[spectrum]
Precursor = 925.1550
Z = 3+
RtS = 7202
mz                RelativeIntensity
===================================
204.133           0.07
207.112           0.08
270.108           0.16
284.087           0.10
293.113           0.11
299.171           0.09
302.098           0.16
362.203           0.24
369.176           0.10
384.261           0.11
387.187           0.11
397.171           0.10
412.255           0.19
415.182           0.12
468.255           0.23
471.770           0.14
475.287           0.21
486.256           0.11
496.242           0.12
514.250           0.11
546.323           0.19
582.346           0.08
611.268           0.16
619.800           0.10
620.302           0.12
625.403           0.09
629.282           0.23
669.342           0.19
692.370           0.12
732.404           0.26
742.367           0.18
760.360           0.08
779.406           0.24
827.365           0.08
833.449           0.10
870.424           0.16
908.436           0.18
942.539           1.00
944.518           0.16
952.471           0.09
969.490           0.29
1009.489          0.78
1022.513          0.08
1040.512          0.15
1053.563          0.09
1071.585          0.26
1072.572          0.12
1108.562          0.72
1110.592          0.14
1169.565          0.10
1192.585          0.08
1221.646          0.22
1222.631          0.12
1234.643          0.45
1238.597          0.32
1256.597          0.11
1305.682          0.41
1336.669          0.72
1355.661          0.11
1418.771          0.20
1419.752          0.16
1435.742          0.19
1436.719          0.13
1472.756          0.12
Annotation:
* 204.13 = y2
* 362.20 = y4
* 475.29 = y5
* 546.32 = y6
* 732.40 = y7
* 942.54 = y9
* 471.77 = y9(2+)
* 1071.59 = y10
* 1234.64 = y11
* 1305.68 = y12
* 1418.77 = y13
* 299.17 = b4
* 412.26 = b5
* 742.37 = b8
* 870.42 = b9
* 969.49 = b10
* 1169.57 = b12
* 1256.60 = b13
* 1355.66 = b14
* 1053.56 = y10-18
* 952.47 = b10-17
* 1022.51 = b11-18
* 1238.60 = b13-18
* 384.26 = a5
* 293.11 = int(YE)
* 387.19 = int(VAES)
ID: GLAGLSQDQVAESVIAYEPIWAIGTGK [99%]
Modified residues: none
Molecular formula: C125H197N31O40
Theoretical neutral mass: 2772.4334 Da
Error: +3.5 ppm
Explained intensity: 44%
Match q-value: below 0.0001
From protein: Triosephosphate isomerase (tpiA, A0ABM5M187)
Protein positions: 150-176
Organism: Bacillus atrophaeus
Measured neutral mass: 2772.443 Da
Order not shown by the fragments: G1-G4, S6-D8, A11-E12, P19-I20, G24-T25, G26-K27

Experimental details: Taxon: Bacillus atrophaeus ATCC 9372. Sample conditions: strain: ATCC 9372; material: spores; extract: SDS-PAGE single band, trypsin digest. Proteolysis: trypsin. Source instrument: Q Exactive HF.